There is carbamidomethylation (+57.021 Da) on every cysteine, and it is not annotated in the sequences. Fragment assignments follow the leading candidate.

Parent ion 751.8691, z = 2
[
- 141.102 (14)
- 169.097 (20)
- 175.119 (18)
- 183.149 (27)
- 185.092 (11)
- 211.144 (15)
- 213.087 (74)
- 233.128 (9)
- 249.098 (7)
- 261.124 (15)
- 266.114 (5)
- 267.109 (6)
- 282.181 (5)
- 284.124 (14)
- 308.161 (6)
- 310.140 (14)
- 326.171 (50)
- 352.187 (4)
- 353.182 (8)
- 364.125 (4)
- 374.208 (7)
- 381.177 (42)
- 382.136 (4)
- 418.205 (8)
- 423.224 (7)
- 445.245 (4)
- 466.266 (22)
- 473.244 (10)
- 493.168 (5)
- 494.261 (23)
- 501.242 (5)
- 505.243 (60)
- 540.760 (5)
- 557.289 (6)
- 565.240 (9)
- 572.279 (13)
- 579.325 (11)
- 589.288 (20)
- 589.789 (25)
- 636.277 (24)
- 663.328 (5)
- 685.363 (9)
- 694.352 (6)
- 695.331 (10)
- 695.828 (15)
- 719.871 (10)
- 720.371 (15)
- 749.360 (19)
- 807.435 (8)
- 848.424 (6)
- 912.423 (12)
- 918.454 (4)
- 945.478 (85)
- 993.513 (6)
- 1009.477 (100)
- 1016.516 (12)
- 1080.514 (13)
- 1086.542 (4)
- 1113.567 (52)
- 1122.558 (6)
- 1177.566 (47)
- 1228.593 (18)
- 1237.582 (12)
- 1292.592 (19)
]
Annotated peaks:
ion	m/z
y(1) +R	175.119
y(4) +GAD	418.205
y(5) +M[+15.9949]	565.240
y(6) +A	636.277
y(7) +I	749.360
y(8) +Y	912.423
y(9) +P	1009.477
y(9)^2	505.243
y(10) +A	1080.514
y(10)^2	540.760
y(11) +P	1177.566
y(11)^2	589.288
y(12) +D	1292.592
y(13)^2 +P	695.331
b(2) +LP	211.144
b(3) +D	326.171
b(4) +P	423.224
b(5) +A	494.261
y(5)-CH4SO	501.242
y(6)-CH4SO	572.279
y(7)-CH4SO	685.363
y(8)-CH4SO	848.424
y(9)-CH4SO	945.478
y(9)-CH4SO^2	473.244
y(10)-CH4SO	1016.516
y(11)-CH4SO	1113.567
y(11)-CH4SO^2	557.289
y(12)-CH4SO	1228.593
y(13)-CH4SO^2	663.328
b(3)-H2O	308.161
a(2)	183.149
a(5)	466.266
parent-CH4SO^2	719.871
PA-CO internal	141.102
PA internal	169.097
PD-CO internal	185.092
PD internal	213.087
PY-CO internal	233.128
PY internal	261.124
DPA internal	284.124
PDP internal	310.140
PYI internal	374.208
PDPA internal	381.177
APYI internal	445.245
y(11)^2 isotope	589.789
y(13)^2 isotope	695.828
parent-CH4SO^2 isotope	720.371
Peptide candidates: {"LPDPAPYIAM[+15.9949]GADR": "99%"}
Modifications: oxidation on M10
Formula: C66H103N17O21S
Calculated monoisotopic mass: 1501.7235 Da
Observed mass: 1501.724 Da
Order not fixed by the main ion series: G11-D13

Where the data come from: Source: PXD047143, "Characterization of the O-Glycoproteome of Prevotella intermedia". The sample under study is from Prevotella intermedia ATCC 25611 = DSM 20706. Sample details: strain: ATCC 25611. Proteins were digested with trypsin. MS instrument: Orbitrap Fusion Lumos.